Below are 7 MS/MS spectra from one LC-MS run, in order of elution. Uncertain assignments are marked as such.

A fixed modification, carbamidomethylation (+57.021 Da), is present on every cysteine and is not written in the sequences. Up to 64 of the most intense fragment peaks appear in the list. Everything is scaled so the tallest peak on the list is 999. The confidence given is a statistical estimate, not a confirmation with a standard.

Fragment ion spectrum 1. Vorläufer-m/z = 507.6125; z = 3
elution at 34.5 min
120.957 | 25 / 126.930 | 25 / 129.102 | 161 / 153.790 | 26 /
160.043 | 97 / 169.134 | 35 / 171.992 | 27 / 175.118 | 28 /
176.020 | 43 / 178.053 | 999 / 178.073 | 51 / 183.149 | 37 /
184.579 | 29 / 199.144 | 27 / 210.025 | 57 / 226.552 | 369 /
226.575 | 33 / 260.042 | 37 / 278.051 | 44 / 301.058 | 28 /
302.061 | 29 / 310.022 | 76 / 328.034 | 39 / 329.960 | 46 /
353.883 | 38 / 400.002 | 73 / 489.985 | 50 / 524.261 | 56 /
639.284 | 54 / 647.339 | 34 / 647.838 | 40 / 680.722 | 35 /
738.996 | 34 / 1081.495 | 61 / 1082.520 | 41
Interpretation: KVVLEANKDYWR
P(correct): 90%
Elemental formula: C70H109N19O19 | Mass error: +0.6 ppm | Bonds covered: 5 of 11 | Species: Fervidobacterium changbaicum
Peak assignments: {"175.118": "y1", "524.261": "y3", "639.284": "y4", "647.339": "y10++", "647.838": "y10++ iso1", "1081.495": "y8"}

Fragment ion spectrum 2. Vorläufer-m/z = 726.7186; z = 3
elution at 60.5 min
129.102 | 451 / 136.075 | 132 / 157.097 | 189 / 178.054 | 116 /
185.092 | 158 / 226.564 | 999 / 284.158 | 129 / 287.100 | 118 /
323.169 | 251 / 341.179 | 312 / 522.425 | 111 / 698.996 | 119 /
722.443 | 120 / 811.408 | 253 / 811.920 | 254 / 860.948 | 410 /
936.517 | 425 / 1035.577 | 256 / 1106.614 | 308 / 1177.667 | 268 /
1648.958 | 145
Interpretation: GVTTVVGGGDSAAAVSQFGLEKK
P(correct): 90%
Elemental formula: C94H156N26O33 | Mass error: +0.5 ppm | Bonds covered: 7 of 22
Peak assignments: {"129.102": "a2", "157.097": "b2", "287.100": "int. GGGD", "341.179": "b4-H2O", "811.408": "y17++", "860.948": "y18++", "936.517": "y8", "1035.577": "y9", "1106.614": "y10", "1177.667": "y11"}

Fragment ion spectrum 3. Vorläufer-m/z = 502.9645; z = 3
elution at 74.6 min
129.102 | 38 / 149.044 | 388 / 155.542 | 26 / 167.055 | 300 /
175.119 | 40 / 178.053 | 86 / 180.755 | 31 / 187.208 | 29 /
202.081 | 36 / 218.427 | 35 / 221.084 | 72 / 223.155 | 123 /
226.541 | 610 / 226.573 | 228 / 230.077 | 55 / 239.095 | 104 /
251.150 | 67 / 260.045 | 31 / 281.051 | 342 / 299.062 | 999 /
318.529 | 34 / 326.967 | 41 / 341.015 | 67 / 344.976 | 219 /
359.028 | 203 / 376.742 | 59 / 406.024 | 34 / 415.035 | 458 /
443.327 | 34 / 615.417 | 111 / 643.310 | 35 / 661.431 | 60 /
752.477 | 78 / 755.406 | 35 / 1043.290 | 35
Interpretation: HIVEYLHLLTLR
P(correct): 90%
Elemental formula: C71H115N19O17 | Mass error: -0.1 ppm | Bonds covered: 4 of 11
Peak assignments: {"175.119": "y1", "223.155": "a2", "251.150": "b2", "376.742": "y6++", "615.417": "y5", "752.477": "y6", "755.406": "b6"}

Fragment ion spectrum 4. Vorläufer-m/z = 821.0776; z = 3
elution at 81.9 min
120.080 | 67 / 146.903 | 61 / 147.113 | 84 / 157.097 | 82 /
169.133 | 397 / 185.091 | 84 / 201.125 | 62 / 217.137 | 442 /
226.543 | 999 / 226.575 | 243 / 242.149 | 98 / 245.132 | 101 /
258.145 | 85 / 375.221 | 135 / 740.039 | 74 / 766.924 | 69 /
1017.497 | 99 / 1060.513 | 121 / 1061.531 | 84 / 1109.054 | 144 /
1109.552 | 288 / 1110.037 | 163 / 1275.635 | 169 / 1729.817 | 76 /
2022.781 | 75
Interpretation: IMPSGITYSHVTVDDVEEIVEK
P(correct): 60%
Peak assignments: {"147.113": "y1", "217.137": "a2", "245.132": "b2", "258.145": "y2-H2O", "375.221": "y3", "1060.513": "y19++", "1109.054": "y20++", "1109.552": "y20++ iso1", "1275.635": "y11"}

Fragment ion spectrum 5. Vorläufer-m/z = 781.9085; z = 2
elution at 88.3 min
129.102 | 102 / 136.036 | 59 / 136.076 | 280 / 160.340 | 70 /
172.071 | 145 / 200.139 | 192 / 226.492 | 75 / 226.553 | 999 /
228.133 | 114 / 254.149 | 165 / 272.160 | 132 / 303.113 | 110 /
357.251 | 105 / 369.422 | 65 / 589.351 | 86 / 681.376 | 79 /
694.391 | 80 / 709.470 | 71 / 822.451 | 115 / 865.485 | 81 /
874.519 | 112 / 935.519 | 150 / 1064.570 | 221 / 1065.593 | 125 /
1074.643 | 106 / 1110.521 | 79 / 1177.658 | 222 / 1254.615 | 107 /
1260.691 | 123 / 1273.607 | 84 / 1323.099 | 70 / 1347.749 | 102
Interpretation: NGMGESLTAIVELTK
P(correct): 90%
Elemental formula: C66H115N17O24S | Mass error: +0.2 ppm | Bonds covered: 5 of 14
Peak assignments: {"129.102": "y1-H2O", "172.071": "b2", "303.113": "b3", "589.351": "y5", "874.519": "y8", "1074.643": "y10", "1260.691": "y12"}
Likely interfering peptide: LTGIIEIQFGTTIR, 2+, precursor 781.45. Ions: b3 272.160, y9 1064.570, y10 1177.658, y12 1347.749

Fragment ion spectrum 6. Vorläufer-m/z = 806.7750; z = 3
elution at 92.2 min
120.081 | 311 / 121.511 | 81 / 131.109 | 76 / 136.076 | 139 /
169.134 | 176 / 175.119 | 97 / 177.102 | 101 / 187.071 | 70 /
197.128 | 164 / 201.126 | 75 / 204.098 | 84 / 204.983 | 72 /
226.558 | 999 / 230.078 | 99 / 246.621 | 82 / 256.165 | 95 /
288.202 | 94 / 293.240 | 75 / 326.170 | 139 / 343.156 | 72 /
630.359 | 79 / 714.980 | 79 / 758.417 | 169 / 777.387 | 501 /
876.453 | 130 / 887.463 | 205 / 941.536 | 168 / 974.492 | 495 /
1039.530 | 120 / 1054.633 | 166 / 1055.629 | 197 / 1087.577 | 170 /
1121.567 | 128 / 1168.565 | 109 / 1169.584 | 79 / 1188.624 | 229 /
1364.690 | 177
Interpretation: KEIVGLGPFIPVEYVPDQYVR
P(correct): 45%
Could also be: KELVGLGPFIPVEYVPDQYVR 45%
Mass alone cannot separate the I and L versions.
Peak assignments, taking the likeliest candidate: {"120.081": "Imm-F", "136.076": "Imm-Y", "175.119": "y1", "326.170": "int. PVE", "777.387": "y6", "876.453": "y7", "941.536": "b9", "1039.530": "y8", "1054.633": "b10", "1055.629": "b10 iso1", "1168.565": "y9", "1364.690": "y11"}

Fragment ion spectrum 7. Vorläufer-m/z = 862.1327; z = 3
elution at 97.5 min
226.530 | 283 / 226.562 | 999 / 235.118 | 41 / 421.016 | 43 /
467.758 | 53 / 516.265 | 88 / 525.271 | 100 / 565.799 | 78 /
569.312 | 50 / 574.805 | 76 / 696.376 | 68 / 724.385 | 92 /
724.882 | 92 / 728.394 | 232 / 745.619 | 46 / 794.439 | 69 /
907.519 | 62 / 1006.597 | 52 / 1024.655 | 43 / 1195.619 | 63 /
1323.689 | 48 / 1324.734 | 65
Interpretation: TLLERDPHSVLEGMVIAAYTIGAK
P(correct): 90%
Elemental formula: C115H190N30O35S | Mass error: +1.2 ppm | Bonds covered: 8 of 23
Peak assignments: {"516.265": "b9-H2O++", "525.271": "b9++", "565.799": "b10-H2O++", "569.312": "y11++", "574.805": "b10++", "724.385": "b13++", "724.882": "b13++ iso1", "728.394": "b6", "794.439": "y8", "907.519": "y9", "1006.597": "y10", "1323.689": "y13"}

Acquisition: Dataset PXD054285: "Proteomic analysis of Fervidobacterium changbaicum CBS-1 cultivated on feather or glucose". The sample material stems from Fervidobacterium changbaicum. Bead-beating protein extraction, short SDS-PAGE migration, single band excision, cysteine alkylation, trypsin digestion; Exploris 480 data-dependent acquisition, label-free spectral counting. Sample details: strain: CBS-1; genome: CP026721. The proteins had been digested by trypsin. Recorded on Orbitrap Exploris 480.